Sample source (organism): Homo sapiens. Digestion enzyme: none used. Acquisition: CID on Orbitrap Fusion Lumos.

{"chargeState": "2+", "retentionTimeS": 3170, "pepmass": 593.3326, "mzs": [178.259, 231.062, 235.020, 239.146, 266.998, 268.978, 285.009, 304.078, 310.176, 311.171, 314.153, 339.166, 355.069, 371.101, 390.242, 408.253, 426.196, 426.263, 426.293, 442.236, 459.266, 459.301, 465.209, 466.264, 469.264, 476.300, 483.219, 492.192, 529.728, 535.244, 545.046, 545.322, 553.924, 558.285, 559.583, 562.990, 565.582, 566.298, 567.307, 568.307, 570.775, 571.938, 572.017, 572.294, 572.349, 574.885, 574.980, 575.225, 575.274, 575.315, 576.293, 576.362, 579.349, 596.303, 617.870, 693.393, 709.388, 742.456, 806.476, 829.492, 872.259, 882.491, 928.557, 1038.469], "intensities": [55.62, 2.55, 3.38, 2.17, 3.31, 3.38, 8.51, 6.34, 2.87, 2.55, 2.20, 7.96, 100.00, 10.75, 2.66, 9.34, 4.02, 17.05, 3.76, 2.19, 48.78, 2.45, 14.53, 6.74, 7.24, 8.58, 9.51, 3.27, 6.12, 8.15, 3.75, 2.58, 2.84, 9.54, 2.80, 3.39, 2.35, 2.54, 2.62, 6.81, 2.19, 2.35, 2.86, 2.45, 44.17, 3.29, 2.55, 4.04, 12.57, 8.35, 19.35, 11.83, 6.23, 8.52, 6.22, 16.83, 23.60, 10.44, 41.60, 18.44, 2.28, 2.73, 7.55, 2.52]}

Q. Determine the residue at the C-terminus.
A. Residue: arginine (R).

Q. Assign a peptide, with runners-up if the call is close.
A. EQVSGIIGNLR (prob. 0.99)

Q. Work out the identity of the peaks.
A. 339.166 b3-H2O | 426.196 b4-H2O | 442.236 y4-NH3 | 459.266 y4 | 483.219 b5-H2O | 572.349 y5 | 596.303 b6-H2O | 709.388 b7-H2O | 742.456 y7 | 829.492 y8 | 928.557 y9

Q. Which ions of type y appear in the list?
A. y4, y5, y7, y8 and y9.